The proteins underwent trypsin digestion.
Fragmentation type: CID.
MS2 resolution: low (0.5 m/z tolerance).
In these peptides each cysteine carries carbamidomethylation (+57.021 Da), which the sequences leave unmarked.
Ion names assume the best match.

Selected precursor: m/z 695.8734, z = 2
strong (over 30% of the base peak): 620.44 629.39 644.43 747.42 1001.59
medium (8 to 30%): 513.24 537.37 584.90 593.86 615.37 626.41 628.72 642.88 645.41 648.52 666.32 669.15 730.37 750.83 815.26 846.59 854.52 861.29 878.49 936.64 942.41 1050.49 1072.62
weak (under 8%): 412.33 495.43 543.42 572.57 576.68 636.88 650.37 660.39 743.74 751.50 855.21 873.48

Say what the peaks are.
537.37 → y5
650.37 → y6 +L
747.42 → y7 +P
878.49 → y8 +M
1050.49 → y10 +AT
412.33 → b4
513.24 → b5 +T
644.43 → b6 +M
854.52 → b8 +PL
1001.59 → b9 +F
1072.62 → b10 +A
593.86 → b11²⁺ +N
629.39 → b12²⁺ +A
730.37 → y7-NH3
495.43 → b5-H2O
626.41 → b6-H2O
645.41 → b6 isotope

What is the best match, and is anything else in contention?
KLVATMPLFANAD
Confidence: 0.99

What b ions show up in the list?
b4, b5, b6, b8, b9, b10, b11 and b12.

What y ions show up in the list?
y5, y6, y7, y8 and y10.

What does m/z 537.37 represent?
The m/z 537.37 peak is y5, meaning the last 5 residues (FANAD), charge 1+.

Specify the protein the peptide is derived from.
Potassium/sodium hyperpolarization-activated cyclic nucleotide-gated channel 1 (Hcn1, O88704, Mus musculus), residues 457 to 469; number of other genes with the same peptide: 1.